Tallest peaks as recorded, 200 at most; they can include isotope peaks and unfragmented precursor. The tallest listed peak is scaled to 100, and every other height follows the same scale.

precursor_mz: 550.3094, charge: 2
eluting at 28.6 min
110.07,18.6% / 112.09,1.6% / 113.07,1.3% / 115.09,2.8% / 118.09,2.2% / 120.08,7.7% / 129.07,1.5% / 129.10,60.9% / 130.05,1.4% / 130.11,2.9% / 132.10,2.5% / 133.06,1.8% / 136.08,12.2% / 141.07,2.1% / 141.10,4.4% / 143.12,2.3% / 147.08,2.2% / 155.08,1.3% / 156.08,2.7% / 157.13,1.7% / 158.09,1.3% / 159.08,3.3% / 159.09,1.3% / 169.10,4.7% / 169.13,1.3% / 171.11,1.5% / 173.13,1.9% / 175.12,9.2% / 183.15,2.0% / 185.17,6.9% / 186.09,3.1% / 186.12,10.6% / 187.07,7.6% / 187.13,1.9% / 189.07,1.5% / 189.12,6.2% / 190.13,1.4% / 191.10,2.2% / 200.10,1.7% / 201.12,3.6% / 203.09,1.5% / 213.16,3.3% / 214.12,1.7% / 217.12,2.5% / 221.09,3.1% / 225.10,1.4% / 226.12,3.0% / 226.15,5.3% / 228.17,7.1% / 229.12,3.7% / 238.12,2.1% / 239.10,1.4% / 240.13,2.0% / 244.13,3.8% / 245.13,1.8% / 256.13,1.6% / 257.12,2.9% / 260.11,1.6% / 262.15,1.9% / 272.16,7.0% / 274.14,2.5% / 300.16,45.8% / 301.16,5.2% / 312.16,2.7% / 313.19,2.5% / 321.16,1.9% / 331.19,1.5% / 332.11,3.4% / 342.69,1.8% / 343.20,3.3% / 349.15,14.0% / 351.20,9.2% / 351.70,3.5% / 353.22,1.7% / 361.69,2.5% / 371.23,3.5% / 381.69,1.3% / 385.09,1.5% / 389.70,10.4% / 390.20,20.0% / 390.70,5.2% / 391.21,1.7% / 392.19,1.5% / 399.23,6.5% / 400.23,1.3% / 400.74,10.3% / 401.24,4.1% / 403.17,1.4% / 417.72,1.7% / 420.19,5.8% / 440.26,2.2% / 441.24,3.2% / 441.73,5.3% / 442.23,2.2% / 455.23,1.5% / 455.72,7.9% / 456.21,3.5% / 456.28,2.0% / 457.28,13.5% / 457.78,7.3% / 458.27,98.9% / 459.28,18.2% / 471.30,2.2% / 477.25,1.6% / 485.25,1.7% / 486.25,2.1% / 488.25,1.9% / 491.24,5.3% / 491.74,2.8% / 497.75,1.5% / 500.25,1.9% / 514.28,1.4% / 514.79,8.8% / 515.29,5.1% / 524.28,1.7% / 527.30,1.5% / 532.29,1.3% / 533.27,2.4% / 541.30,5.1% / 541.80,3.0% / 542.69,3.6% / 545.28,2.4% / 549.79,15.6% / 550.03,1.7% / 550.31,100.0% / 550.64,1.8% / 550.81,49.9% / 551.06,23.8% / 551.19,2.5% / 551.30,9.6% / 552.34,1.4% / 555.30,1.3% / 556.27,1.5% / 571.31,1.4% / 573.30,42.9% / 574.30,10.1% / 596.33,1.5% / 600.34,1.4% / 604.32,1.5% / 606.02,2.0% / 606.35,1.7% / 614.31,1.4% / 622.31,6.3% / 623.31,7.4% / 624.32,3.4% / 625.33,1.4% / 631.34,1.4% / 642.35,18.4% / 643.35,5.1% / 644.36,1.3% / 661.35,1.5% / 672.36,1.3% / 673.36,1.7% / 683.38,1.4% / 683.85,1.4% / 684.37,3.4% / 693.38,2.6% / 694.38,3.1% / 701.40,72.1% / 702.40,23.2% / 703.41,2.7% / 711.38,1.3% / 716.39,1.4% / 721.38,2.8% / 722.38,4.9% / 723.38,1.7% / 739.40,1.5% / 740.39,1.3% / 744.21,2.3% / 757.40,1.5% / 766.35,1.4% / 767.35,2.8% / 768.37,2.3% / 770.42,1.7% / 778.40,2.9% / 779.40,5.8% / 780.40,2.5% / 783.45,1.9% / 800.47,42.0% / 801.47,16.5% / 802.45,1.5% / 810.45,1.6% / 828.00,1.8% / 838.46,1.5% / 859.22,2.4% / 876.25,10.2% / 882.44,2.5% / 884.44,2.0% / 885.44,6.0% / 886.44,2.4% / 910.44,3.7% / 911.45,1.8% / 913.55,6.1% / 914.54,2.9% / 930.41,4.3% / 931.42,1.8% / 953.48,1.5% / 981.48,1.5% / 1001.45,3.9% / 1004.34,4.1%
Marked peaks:
550.31  prec²⁺
458.27  y4
701.40  y6
550.81  prec²⁺ iso1
300.16  b3
573.30  y5
800.47  y7
702.40  y6 iso1
642.35  b6
459.28  y4 iso1
801.47  y7 iso1
457.28  y8²⁺
400.74  y7²⁺
574.30  y5 iso1
175.12  y1
351.20  y6²⁺
514.79  y9²⁺
187.07  b2
457.78  y8²⁺ iso1
228.17  int VK
272.16  a3
185.17  int IV-CO
399.23  b4
913.55  y8
301.16  b3 iso1
515.29  y9²⁺ iso1
643.35  b6 iso1
722.38  b7-NH3
401.24  y7²⁺ iso1
244.13  int KD
229.12  int DI
201.12  int DI-CO
351.70  y6²⁺ iso1
684.37  y6-NH3
159.08  a2
343.20  int VKD
213.16  int IV
441.24  y4-NH3
721.38  b7-H2O
312.16  int DPV
703.41  y6 iso2
361.69  b7-NH3²⁺
440.26  y4-H2O
456.28  int DIVK
262.15  y2
783.45  y7-NH3
245.13  y2-NH3
342.69  y6-NH3²⁺
723.38  b7-NH3 iso1
112.09  Imm-R-NH3
556.27  y5-NH3
739.40  b7
683.38  y6-H2O
158.09  y1-NH3
400.23  b4 iso1
644.36  b6 iso2
Top hit: ADIVKDPVSR [almost certain, 99%]
Calculated mass: 1098.6033 Da
Precursor error: +0.8 ppm
Intensity explained: 58%
Bond coverage: 9 of 9
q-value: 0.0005
Order not shown by the fragments: none

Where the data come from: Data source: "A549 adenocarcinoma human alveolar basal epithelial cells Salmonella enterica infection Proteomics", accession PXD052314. Species in the dataset: Escherichia coli and Homo sapiens. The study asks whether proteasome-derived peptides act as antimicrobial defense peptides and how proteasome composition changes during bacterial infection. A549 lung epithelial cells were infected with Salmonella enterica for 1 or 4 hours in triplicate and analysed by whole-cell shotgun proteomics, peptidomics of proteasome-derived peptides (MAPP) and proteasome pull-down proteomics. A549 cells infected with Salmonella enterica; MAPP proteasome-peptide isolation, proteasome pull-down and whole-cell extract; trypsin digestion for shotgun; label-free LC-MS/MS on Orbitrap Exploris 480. Sample conditions: strain: A549; material: cells. Measurement was carried out with no protease digestion. Instrument = Orbitrap Exploris 480; fragmentation = HCD.